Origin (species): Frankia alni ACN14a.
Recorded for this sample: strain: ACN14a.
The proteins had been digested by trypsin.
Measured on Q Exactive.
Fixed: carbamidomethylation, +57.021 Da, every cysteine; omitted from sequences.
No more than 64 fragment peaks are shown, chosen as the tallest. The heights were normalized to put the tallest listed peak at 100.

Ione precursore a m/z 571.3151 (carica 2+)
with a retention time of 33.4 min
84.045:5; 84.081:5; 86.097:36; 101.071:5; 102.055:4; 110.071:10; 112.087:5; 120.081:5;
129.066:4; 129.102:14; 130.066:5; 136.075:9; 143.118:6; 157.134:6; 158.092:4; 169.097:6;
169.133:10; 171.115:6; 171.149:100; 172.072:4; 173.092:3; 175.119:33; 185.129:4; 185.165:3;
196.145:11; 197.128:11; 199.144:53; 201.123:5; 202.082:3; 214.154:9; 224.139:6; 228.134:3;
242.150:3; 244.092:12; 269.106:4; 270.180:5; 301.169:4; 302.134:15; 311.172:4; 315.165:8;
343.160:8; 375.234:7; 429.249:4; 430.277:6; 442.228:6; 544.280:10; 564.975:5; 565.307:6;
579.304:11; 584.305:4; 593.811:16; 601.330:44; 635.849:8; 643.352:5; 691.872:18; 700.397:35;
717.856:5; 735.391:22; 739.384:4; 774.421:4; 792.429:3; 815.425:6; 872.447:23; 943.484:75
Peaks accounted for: 84.045 = immonium E-H2O, 86.097 = immonium L/I, 101.071 = internal-AG-CO, 102.055 = immonium E, 112.087 = immonium R-NH3, 129.066 = internal-AG, 143.118 = internal-VA-CO, 158.092 = y(1)-NH3, 169.133 = internal-VP-CO, 171.115 = internal-VA, 171.149 = a(2), 175.119 = y(1), 197.128 = internal-VP, 199.144 = b(2), 201.123 = internal-SL, 228.134 = internal-VAG, 244.092 = internal-AGD, 270.180 = b(3), 301.169 = y(5)²⁺, 343.160 = internal-VAGD, 375.234 = y(3), 442.228 = b(5), 584.305 = y(5)-NH3, 601.330 = y(5), 700.397 = y(6), 815.425 = y(7), 872.447 = y(8), 943.484 = y(9)
Suggested sequence: VVAGDVPESLR, probability 0.99
Modified residues: none; Molecular formula: C49H84N14O17; Protein: Chaperone protein ClpB (clpB, Q0RBC0); Order not shown by the fragments: P7-E8, S9-L10